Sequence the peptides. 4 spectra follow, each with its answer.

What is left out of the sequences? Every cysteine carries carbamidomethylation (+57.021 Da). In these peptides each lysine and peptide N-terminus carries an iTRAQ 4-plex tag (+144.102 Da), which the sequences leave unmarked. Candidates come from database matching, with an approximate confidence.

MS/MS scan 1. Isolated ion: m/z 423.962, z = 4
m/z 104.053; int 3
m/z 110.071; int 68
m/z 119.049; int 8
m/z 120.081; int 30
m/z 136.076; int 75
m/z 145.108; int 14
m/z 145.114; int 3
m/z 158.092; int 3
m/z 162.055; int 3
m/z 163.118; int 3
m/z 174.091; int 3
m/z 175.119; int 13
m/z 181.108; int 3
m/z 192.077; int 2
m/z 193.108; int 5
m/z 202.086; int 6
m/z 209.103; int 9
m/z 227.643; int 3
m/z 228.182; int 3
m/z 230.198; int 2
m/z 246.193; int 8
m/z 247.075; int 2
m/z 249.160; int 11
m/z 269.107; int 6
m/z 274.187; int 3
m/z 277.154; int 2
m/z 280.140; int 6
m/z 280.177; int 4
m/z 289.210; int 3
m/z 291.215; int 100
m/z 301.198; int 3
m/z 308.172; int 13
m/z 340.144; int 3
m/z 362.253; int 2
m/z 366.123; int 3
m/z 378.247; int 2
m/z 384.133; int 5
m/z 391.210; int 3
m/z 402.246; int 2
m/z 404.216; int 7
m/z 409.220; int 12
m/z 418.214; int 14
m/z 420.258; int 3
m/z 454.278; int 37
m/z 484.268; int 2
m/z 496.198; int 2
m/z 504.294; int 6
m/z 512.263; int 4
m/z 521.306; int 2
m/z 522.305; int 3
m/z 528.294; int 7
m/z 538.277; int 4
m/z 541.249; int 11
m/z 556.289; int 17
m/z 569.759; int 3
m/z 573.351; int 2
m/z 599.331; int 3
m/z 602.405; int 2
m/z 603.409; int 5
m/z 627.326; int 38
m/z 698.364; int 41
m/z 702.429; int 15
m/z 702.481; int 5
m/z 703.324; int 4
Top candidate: YTFAAHMDGTYK (prob. 0.99)
Marked peaks:
m/z 104.053; int 3; ann M immonium
m/z 110.071; int 68; ann H immonium
m/z 119.049; int 8; ann ?
m/z 120.081; int 30; ann F immonium
m/z 136.076; int 75; ann Y immonium
m/z 145.108; int 14; ann intact tag
m/z 145.114; int 3; ann ?
m/z 158.092; int 3; ann ?
m/z 162.055; int 3; ann ?
m/z 163.118; int 3; ann ?
m/z 174.091; int 3; ann ?
m/z 175.119; int 13; ann ?
m/z 181.108; int 3; ann int AH-CO
m/z 192.077; int 2; ann ?
m/z 193.108; int 5; ann ?
m/z 202.086; int 6; ann ?
m/z 209.103; int 9; ann int AH
m/z 227.643; int 3; ann y2^2
m/z 228.182; int 3; ann ?
m/z 230.198; int 2; ann ?
m/z 246.193; int 8; ann ?
m/z 247.075; int 2; ann int MD
m/z 249.160; int 11; ann ?
m/z 269.107; int 6; ann int HM
m/z 274.187; int 3; ann y1-NH3
m/z 277.154; int 2; ann ?
m/z 280.140; int 6; ann int AAH
m/z 280.177; int 4; ann a1
m/z 289.210; int 3; ann ?
m/z 291.215; int 100; ann y1
m/z 301.198; int 3; ann ?
m/z 308.172; int 13; ann b1
m/z 340.144; int 3; ann int AHM
m/z 362.253; int 2; ann ?
m/z 366.123; int 3; ann ?
m/z 378.247; int 2; ann ?
m/z 384.133; int 5; ann int HMD
m/z 391.210; int 3; ann b2-H2O
m/z 402.246; int 2; ann ?
m/z 404.216; int 7; ann ?
m/z 409.220; int 12; ann b2
m/z 418.214; int 14; ann b6^2
m/z 420.258; int 3; ann ?
m/z 454.278; int 37; ann y2
m/z 484.268; int 2; ann ?
m/z 496.198; int 2; ann ?
m/z 504.294; int 6; ann ?
m/z 512.263; int 4; ann ?
m/z 521.306; int 2; ann ?
m/z 522.305; int 3; ann ?
m/z 528.294; int 7; ann a3
m/z 538.277; int 4; ann b3-H2O
m/z 541.249; int 11; ann b8^2
m/z 556.289; int 17; ann b3
m/z 569.759; int 3; ann b9^2
m/z 573.351; int 2; ann ?
m/z 599.331; int 3; ann a4
m/z 602.405; int 2; ann ?
m/z 603.409; int 5; ann ?
m/z 627.326; int 38; ann b4
m/z 698.364; int 41; ann b5
m/z 702.429; int 15; ann ?
m/z 702.481; int 5; ann ?
m/z 703.324; int 4; ann ?

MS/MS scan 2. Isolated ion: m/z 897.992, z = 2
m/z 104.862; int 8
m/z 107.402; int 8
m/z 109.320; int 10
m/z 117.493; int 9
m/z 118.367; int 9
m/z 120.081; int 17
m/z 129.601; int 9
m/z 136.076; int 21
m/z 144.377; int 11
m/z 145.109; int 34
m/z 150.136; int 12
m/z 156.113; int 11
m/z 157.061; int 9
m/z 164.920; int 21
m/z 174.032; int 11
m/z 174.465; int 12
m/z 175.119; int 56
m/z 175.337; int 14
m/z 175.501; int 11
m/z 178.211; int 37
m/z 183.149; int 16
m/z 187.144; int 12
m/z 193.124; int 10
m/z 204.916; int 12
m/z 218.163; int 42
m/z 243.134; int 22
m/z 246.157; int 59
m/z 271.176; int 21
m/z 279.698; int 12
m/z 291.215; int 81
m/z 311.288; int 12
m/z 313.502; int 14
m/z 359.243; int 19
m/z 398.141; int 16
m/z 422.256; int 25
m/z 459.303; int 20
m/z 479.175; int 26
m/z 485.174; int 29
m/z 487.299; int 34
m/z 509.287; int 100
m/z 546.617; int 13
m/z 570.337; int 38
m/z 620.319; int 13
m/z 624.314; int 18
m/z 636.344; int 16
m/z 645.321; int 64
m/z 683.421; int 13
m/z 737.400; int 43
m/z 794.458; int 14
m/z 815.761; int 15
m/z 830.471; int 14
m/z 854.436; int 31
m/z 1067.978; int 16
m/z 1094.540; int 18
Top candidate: TLQTLEIDLDSMK (prob. 0.99)
Marked peaks:
m/z 104.862; int 8; ann ?
m/z 107.402; int 8; ann ?
m/z 109.320; int 10; ann ?
m/z 117.493; int 9; ann ?
m/z 118.367; int 9; ann ?
m/z 120.081; int 17; ann ?
m/z 129.601; int 9; ann ?
m/z 136.076; int 21; ann ?
m/z 144.377; int 11; ann ?
m/z 145.109; int 34; ann intact tag
m/z 150.136; int 12; ann ?
m/z 156.113; int 11; ann ?
m/z 157.061; int 9; ann ?
m/z 164.920; int 21; ann ?
m/z 174.032; int 11; ann ?
m/z 174.465; int 12; ann ?
m/z 175.119; int 56; ann ?
m/z 175.337; int 14; ann ?
m/z 175.501; int 11; ann ?
m/z 178.211; int 37; ann ?
m/z 183.149; int 16; ann ?
m/z 187.144; int 12; ann ?
m/z 193.124; int 10; ann ?
m/z 204.916; int 12; ann ?
m/z 218.163; int 42; ann a1
m/z 243.134; int 22; ann int LE
m/z 246.157; int 59; ann b1
m/z 271.176; int 21; ann ?
m/z 279.698; int 12; ann ?
m/z 291.215; int 81; ann y1
m/z 311.288; int 12; ann ?
m/z 313.502; int 14; ann ?
m/z 359.243; int 19; ann b2
m/z 398.141; int 16; ann ?
m/z 422.256; int 25; ann y2
m/z 459.303; int 20; ann a3
m/z 479.175; int 26; ann ?
m/z 485.174; int 29; ann ?
m/z 487.299; int 34; ann b3
m/z 509.287; int 100; ann y3
m/z 546.617; int 13; ann ?
m/z 570.337; int 38; ann b4-H2O
m/z 620.319; int 13; ann ?
m/z 624.314; int 18; ann y4
m/z 636.344; int 16; ann ?
m/z 645.321; int 64; ann ?
m/z 683.421; int 13; ann b5-H2O
m/z 737.400; int 43; ann y5
m/z 794.458; int 14; ann ?
m/z 815.761; int 15; ann ?
m/z 830.471; int 14; ann b6
m/z 854.436; int 31; ann ?
m/z 1067.978; int 16; ann ?
m/z 1094.540; int 18; ann ?

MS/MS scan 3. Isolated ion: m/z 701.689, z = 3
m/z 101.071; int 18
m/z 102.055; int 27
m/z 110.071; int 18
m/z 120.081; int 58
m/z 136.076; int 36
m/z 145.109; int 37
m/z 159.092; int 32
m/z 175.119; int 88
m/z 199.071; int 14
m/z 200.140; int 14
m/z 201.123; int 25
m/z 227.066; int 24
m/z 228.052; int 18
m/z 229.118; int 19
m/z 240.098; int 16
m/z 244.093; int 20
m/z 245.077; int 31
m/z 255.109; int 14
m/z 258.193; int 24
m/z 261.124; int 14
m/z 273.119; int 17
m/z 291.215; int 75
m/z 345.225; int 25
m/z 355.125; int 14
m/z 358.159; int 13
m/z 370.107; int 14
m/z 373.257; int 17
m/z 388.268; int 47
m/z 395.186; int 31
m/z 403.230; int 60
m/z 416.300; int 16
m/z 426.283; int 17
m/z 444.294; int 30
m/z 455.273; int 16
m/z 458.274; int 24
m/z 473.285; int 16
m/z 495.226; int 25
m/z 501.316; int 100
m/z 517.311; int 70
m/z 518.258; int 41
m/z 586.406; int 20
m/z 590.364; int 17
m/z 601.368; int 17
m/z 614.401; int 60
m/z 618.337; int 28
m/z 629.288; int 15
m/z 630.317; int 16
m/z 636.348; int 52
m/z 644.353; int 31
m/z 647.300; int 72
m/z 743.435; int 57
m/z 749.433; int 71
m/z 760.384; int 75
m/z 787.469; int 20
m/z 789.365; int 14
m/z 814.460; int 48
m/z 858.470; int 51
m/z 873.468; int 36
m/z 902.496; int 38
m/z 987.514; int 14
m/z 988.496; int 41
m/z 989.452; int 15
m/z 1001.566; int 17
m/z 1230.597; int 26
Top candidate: LSVGLEDEQDLLEDLDR (prob. 0.99)
Marked peaks:
m/z 101.071; int 18; ann Q immonium
m/z 102.055; int 27; ann E immonium
m/z 110.071; int 18; ann ?
m/z 120.081; int 58; ann ?
m/z 136.076; int 36; ann ?
m/z 145.109; int 37; ann intact tag
m/z 159.092; int 32; ann ?
m/z 175.119; int 88; ann y1
m/z 199.071; int 14; ann ?
m/z 200.140; int 14; ann ?
m/z 201.123; int 25; ann int DL-CO
m/z 227.066; int 24; ann int ED-H2O
m/z 228.052; int 18; ann ?
m/z 229.118; int 19; ann int DL
m/z 240.098; int 16; ann ?
m/z 244.093; int 20; ann int QD
m/z 245.077; int 31; ann int ED
m/z 255.109; int 14; ann ?
m/z 258.193; int 24; ann b1
m/z 261.124; int 14; ann ?
m/z 273.119; int 17; ann y2-NH3
m/z 291.215; int 75; ann ?
m/z 345.225; int 25; ann b2
m/z 355.125; int 14; ann ?
m/z 358.159; int 13; ann int LED
m/z 370.107; int 14; ann ?
m/z 373.257; int 17; ann ?
m/z 388.268; int 47; ann ?
m/z 395.186; int 31; ann ?
m/z 403.230; int 60; ann y3
m/z 416.300; int 16; ann a3
m/z 426.283; int 17; ann b3-H2O
m/z 444.294; int 30; ann b3
m/z 455.273; int 16; ann ?
m/z 458.274; int 24; ann ?
m/z 473.285; int 16; ann ?
m/z 495.226; int 25; ann ?
m/z 501.316; int 100; ann b4
m/z 517.311; int 70; ann ?
m/z 518.258; int 41; ann y4
m/z 586.406; int 20; ann a5
m/z 590.364; int 17; ann ?
m/z 601.368; int 17; ann ?
m/z 614.401; int 60; ann b5
m/z 618.337; int 28; ann ?
m/z 629.288; int 15; ann y5-H2O
m/z 630.317; int 16; ann ?
m/z 636.348; int 52; ann ?
m/z 644.353; int 31; ann ?
m/z 647.300; int 72; ann y5
m/z 743.435; int 57; ann b6
m/z 749.433; int 71; ann ?
m/z 760.384; int 75; ann y6
m/z 787.469; int 20; ann ?
m/z 789.365; int 14; ann ?
m/z 814.460; int 48; ann ?
m/z 858.470; int 51; ann b7
m/z 873.468; int 36; ann y7
m/z 902.496; int 38; ann ?
m/z 987.514; int 14; ann b8
m/z 988.496; int 41; ann y8
m/z 989.452; int 15; ann ?
m/z 1001.566; int 17; ann ?
m/z 1230.597; int 26; ann b10

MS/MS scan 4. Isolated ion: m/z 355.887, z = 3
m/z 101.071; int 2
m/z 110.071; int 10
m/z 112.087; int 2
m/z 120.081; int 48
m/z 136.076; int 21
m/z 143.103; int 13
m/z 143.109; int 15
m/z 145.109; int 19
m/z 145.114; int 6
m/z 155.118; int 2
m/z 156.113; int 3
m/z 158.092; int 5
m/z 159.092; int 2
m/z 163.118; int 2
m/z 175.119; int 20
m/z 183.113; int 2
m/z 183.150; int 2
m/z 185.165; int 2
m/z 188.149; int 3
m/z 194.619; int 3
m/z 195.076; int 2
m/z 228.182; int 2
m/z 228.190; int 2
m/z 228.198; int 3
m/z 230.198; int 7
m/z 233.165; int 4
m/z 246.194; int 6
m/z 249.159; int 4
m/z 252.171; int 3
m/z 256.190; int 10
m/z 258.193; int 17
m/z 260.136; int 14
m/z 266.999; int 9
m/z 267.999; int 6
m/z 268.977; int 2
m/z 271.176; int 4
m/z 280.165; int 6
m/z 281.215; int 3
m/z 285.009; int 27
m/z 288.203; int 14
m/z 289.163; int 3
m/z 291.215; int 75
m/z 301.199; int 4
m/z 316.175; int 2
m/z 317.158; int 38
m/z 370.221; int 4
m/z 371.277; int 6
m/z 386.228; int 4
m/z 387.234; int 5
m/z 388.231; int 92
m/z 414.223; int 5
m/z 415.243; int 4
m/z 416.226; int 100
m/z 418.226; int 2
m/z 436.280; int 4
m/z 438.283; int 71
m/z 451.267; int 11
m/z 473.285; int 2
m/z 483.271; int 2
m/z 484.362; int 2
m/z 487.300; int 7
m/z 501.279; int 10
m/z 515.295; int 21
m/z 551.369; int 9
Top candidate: DGVVLFK (prob. 0.90)
Marked peaks:
m/z 101.071; int 2; ann ?
m/z 110.071; int 10; ann ?
m/z 112.087; int 2; ann ?
m/z 120.081; int 48; ann F immonium
m/z 136.076; int 21; ann ?
m/z 143.103; int 13; ann ?
m/z 143.109; int 15; ann ?
m/z 145.109; int 19; ann intact tag
m/z 145.114; int 6; ann ?
m/z 155.118; int 2; ann ?
m/z 156.113; int 3; ann ?
m/z 158.092; int 5; ann ?
m/z 159.092; int 2; ann ?
m/z 163.118; int 2; ann ?
m/z 175.119; int 20; ann ?
m/z 183.113; int 2; ann ?
m/z 183.150; int 2; ann ?
m/z 185.165; int 2; ann ?
m/z 188.149; int 3; ann ?
m/z 194.619; int 3; ann ?
m/z 195.076; int 2; ann ?
m/z 228.182; int 2; ann ?
m/z 228.190; int 2; ann ?
m/z 228.198; int 3; ann ?
m/z 230.198; int 7; ann ?
m/z 233.165; int 4; ann ?
m/z 246.194; int 6; ann ?
m/z 249.159; int 4; ann ?
m/z 252.171; int 3; ann ?
m/z 256.190; int 10; ann ?
m/z 258.193; int 17; ann ?
m/z 260.136; int 14; ann b1
m/z 266.999; int 9; ann ?
m/z 267.999; int 6; ann ?
m/z 268.977; int 2; ann ?
m/z 271.176; int 4; ann ?
m/z 280.165; int 6; ann ?
m/z 281.215; int 3; ann ?
m/z 285.009; int 27; ann ?
m/z 288.203; int 14; ann ?
m/z 289.163; int 3; ann a2
m/z 291.215; int 75; ann y1
m/z 301.199; int 4; ann ?
m/z 316.175; int 2; ann ?
m/z 317.158; int 38; ann b2
m/z 370.221; int 4; ann ?
m/z 371.277; int 6; ann ?
m/z 386.228; int 4; ann ?
m/z 387.234; int 5; ann ?
m/z 388.231; int 92; ann a3
m/z 414.223; int 5; ann ?
m/z 415.243; int 4; ann ?
m/z 416.226; int 100; ann b3
m/z 418.226; int 2; ann ?
m/z 436.280; int 4; ann ?
m/z 438.283; int 71; ann y2
m/z 451.267; int 11; ann ?
m/z 473.285; int 2; ann ?
m/z 483.271; int 2; ann ?
m/z 484.362; int 2; ann ?
m/z 487.300; int 7; ann a4
m/z 501.279; int 10; ann ?
m/z 515.295; int 21; ann b4
m/z 551.369; int 9; ann y3

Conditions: Organism(s): Mus musculus. The sample: material: sperm; itraq mix: Cmtm4 knockout and wild type. Enzyme: trypsin. Tandem mass spectra were obtained on Q Exactive.